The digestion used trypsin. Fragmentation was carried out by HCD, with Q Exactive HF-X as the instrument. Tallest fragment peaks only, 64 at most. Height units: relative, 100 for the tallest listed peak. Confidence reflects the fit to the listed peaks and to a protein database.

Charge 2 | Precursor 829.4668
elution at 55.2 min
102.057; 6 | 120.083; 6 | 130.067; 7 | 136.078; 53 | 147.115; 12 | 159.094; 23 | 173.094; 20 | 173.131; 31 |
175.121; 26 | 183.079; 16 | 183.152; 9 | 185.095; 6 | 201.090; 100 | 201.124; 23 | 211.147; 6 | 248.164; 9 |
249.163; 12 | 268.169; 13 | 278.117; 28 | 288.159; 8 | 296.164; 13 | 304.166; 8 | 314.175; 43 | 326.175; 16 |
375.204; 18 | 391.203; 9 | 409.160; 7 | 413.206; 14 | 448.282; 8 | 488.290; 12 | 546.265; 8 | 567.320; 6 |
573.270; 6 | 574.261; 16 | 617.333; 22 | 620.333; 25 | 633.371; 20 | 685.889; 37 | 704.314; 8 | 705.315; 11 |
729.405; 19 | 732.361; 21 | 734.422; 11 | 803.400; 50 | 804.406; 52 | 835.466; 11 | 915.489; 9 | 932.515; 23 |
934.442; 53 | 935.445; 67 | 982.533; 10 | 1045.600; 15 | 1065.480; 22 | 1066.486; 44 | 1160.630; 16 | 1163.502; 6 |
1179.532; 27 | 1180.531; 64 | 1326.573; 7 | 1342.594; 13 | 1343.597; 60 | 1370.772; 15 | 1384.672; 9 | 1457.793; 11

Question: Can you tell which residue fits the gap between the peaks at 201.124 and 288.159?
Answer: Taking the difference yields 87.035, in agreement with serine (S), residue mass 87.032.

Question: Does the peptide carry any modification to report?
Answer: No modification to report.

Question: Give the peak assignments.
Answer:
685.889  y13++
173.131  a2
620.333  y6
201.124  b2
932.515  y9
729.405  y14++
1160.630  y11
1370.772  y13
1045.600  y10
147.115  y1
1457.793  y14
248.164  y2
915.489  y9-NH3
288.159  b3
448.282  y4

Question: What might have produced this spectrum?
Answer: TVSPLDIQAIGDTVTK
Estimated confidence: 99%
Probable second peptide in the scan: EAIYNMMADEIAER/2 at m/z 828.38, with y1 175.121, b2 201.090, y2 304.166, b3 314.175, y3 375.204, y4 488.290, y5 617.333, y6 732.361, y7 803.400, y8 934.442, y9 1065.480, y10 1179.532, y11 1342.594